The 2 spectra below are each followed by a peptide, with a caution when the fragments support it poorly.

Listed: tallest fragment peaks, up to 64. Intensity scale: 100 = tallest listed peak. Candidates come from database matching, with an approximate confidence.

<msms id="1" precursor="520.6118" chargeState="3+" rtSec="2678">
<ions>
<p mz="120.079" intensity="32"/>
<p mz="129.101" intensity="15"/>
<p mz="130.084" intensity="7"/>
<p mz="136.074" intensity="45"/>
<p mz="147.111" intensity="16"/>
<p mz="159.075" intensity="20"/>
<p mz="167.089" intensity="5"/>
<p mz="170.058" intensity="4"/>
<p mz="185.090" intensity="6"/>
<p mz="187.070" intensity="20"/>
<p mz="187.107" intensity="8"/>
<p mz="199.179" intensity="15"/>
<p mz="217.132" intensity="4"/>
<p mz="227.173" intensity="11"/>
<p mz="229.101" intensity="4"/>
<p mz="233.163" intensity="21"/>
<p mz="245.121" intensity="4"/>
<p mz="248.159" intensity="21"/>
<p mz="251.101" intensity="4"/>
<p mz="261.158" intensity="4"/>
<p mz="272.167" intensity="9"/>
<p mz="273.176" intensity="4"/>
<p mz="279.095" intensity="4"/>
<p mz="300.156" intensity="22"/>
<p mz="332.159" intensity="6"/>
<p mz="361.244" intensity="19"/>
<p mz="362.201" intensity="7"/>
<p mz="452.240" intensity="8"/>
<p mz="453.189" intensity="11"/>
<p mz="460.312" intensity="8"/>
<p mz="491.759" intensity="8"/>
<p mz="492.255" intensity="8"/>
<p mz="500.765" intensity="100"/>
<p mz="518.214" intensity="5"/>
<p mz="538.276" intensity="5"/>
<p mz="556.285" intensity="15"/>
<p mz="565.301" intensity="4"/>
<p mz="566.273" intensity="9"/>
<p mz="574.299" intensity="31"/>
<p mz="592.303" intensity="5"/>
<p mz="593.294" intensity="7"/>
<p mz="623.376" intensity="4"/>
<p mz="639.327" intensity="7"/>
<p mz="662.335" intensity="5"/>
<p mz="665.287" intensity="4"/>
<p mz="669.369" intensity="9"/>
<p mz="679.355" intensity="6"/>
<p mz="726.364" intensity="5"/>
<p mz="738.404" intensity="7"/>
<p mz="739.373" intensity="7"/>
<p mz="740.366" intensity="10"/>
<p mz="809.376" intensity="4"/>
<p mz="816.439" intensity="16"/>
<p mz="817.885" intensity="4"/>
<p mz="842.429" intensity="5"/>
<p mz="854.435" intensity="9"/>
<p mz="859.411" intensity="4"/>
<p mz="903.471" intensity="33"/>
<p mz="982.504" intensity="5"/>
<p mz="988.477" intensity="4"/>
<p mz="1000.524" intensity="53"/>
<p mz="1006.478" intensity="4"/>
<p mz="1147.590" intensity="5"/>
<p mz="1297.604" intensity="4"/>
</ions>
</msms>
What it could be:
#1 DAILFPSFIH[+57.0215]SQK (45%)
#2 DALLFPSFIH[+57.0215]SQK (45%)
Matched peaks, assuming the first: imm F at 120.079, y1-17 at 130.084, y1 at 147.111, a2 at 159.075, b2 at 187.070, b3 at 300.156, internal-FPS at 332.159, y3 at 362.201, y7^2+ at 452.240, y8-18^2+ at 491.759, y8-17^2+ at 492.255, y8^2+ at 500.765, y4-18 at 538.276, y4 at 556.285, y9^2+ at 574.299, internal-PSFIH[+57.0215] at 639.327, y5 at 669.369, internal-PSFIH[+57.0215]S at 726.364, y6 at 816.439, y7 at 903.471, y8-18 at 982.504, y8 at 1000.524, y9 at 1147.590

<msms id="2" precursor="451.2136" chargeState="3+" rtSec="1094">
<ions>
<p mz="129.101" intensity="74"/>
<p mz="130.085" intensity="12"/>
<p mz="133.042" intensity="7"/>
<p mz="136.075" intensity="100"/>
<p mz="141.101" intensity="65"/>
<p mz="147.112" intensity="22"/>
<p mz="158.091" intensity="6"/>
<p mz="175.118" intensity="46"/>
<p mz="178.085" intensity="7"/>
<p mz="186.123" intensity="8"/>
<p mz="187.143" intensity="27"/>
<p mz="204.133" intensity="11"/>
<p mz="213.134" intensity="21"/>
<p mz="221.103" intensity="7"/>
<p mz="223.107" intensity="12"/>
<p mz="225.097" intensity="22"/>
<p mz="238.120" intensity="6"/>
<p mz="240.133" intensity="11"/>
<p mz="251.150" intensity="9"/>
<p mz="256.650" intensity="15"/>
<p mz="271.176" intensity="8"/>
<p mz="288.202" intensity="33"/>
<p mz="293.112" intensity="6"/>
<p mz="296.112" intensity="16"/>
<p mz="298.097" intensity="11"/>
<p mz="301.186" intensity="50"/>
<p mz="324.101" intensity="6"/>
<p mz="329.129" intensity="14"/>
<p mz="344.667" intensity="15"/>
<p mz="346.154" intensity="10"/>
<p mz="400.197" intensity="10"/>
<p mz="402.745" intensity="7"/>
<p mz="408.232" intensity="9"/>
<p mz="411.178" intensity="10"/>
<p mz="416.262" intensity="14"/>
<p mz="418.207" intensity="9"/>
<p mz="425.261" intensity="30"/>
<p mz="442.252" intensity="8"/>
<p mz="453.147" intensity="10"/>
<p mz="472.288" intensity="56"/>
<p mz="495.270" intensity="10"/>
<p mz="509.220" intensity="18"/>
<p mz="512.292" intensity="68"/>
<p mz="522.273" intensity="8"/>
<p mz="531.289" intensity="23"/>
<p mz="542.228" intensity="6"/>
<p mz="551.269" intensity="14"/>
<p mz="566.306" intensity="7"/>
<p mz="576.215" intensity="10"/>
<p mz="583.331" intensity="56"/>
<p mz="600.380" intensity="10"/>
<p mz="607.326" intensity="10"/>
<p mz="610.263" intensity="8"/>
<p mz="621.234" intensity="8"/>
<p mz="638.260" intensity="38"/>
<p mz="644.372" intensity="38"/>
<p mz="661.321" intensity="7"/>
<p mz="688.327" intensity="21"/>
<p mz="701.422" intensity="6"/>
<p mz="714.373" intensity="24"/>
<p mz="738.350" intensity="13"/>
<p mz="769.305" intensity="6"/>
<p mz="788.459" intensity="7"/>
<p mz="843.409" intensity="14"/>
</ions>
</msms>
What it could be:
#1 K[+57.0215]C[+57.0215]YEMASHLR (75%)
#2 [+57.0215]-KC[+57.0215]YEMASHLR (15%)
Protein: Profilin-1 (Pfn1, P62962); Position in protein: 127-136
Matched peaks, assuming the first: imm C(cam) at 133.042, imm Y at 136.075, y1-17 at 158.091, y1 at 175.118, y3^2+ at 213.134, internal-SH at 225.097, internal-HL at 251.150, y4^2+ at 256.650, y2-17 at 271.176, y2 at 288.202, internal-YE at 293.112, internal-C[+57.0215]Y at 324.101, b2-17 at 329.129, b2 at 346.154, y3-17 at 408.232, y3 at 425.261, internal-C[+57.0215]YE at 453.147, y4-17 at 495.270, b3 at 509.220, y4 at 512.292, y5-17 at 566.306, y5 at 583.331, a4 at 610.263, b4-17 at 621.234, b4 at 638.260, y6 at 714.373, b5 at 769.305, y7 at 843.409

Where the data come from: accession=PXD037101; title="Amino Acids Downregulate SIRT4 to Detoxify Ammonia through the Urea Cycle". Source species: Mus musculus. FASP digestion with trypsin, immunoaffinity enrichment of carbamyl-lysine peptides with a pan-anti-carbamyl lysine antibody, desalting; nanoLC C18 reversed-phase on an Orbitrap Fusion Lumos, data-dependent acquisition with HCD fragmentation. Sample details: material: liver; extract: carbamyl-lysine peptide immunoenrichment. The digesting enzyme was trypsin. Spectra were recorded on Orbitrap Fusion Lumos using HCD fragmentation.